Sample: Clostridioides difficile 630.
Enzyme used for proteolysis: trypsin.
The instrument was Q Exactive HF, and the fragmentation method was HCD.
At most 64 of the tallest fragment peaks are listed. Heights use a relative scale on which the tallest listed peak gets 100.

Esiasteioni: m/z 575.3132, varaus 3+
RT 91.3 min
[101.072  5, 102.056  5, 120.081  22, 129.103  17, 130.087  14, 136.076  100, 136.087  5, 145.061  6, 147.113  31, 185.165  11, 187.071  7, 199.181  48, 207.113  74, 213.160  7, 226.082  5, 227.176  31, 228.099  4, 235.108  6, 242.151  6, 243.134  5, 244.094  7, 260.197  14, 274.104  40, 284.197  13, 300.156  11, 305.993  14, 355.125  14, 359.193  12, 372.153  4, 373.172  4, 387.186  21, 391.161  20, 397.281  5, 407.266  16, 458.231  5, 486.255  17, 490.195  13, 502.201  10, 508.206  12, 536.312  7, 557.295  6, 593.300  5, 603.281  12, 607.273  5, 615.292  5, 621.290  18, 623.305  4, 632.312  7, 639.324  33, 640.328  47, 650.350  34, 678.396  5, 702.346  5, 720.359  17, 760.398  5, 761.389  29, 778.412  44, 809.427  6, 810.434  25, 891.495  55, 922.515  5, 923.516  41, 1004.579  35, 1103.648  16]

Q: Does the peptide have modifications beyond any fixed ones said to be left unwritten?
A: No reportable modification.

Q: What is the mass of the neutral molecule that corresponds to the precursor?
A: The neutral mass is 1722.918 Da, from (m/z − 1.00728) × 3.

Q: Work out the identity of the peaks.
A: {"147.11": "y1", "260.20": "y2", "407.27": "y3", "536.31": "y4", "650.35": "y5", "778.41": "y6", "891.50": "y7", "1004.58": "y8", "1103.65": "y9", "235.11": "b2", "508.21": "b5", "621.29": "b6", "720.36": "b7", "129.10": "y1-H2O", "130.09": "y1-NH3", "760.40": "y6-H2O", "761.39": "y6-NH3", "490.20": "b5-H2O", "603.28": "b6-H2O", "702.35": "b7-H2O", "207.11": "a2", "145.06": "internal SG", "185.17": "internal IV-CO", "187.07": "internal GE", "213.16": "internal IV", "226.08": "internal NE-H2O", "242.15": "internal LQ", "243.13": "internal EI", "244.09": "internal NE", "274.10": "internal SGE", "300.16": "internal GEI", "372.15": "internal QNE", "387.19": "internal SGEI", "391.16": "internal NEF", "101.07": "imm. Q", "102.06": "imm. E", "120.08": "imm. F", "136.08": "imm. Y"}

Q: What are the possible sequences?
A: {"AYSGEIVILQNEFLK": "99%"}
Likely also present: ILLGIPFYGR, charge 2, m/z 574.85; its peaks: b2 227.18, b4 397.28, y5 639.32, y7 809.43, y8 922.52